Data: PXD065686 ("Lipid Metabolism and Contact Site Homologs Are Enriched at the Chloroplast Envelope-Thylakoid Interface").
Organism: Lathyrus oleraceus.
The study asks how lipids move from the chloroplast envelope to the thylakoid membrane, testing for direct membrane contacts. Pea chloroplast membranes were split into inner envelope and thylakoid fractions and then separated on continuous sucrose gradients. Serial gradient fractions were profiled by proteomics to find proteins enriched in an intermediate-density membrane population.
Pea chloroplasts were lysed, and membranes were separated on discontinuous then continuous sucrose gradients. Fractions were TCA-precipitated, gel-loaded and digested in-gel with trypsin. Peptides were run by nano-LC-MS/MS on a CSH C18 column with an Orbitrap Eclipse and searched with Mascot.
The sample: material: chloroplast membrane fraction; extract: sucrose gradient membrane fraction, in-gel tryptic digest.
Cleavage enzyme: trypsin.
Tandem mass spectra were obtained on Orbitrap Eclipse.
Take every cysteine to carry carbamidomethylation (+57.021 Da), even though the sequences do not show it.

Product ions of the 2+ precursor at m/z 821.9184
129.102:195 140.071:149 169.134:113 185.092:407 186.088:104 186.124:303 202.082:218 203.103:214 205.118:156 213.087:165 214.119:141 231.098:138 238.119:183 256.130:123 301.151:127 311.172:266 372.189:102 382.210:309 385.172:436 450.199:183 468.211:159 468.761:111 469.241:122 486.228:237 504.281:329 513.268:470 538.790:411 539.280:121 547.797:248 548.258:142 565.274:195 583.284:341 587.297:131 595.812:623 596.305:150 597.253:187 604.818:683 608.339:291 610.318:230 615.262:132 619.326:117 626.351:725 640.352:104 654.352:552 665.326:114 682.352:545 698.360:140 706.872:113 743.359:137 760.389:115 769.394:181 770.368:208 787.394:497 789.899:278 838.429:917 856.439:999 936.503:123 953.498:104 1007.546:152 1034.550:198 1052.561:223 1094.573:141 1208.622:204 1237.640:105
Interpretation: ETPSAEKIPVNASNVS (secure)
Modified residues: none
Mass error: +0.8 ppm
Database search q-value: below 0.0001
Source protein: 2-isopropylmalate synthase (KIW84_066511, A0A9D5ABN5)
Position in protein: 605-620
Measured neutral mass: 1641.822 Da
Assignments: 856.439 [b8], 838.429 [b8-H2O], 626.351 [int. PSAEKI], 787.394 [y8], 513.268 [int. PSAEK], 385.172 [int. PSAE], 583.284 [int. PVNASN], 382.210 [int. PVNA], 311.172 [int. PVN], 610.318 [b12-H2O++], 1052.561 [b10], 203.103 [a2], 770.368 [y8-NH3], 1034.550 [b10-H2O], 597.253 [b6-H2O], 238.119 [int. PSA-H2O], 769.394 [b15++], 213.087 [b2-H2O], 468.211 [b5-H2O], 205.118 [y2], 698.360 [y14-NH3++], 231.098 [b2], 743.359 [b7], 615.262 [b6], 301.151 [y3-H2O], 256.130 [int. PSA], 469.241 [int. PVNAS], 619.326 [b12++], 760.389 [b15-H2O++], 706.872 [y14++], 1237.640 [b12], 953.498 [b9], 372.189 [int. VNAS]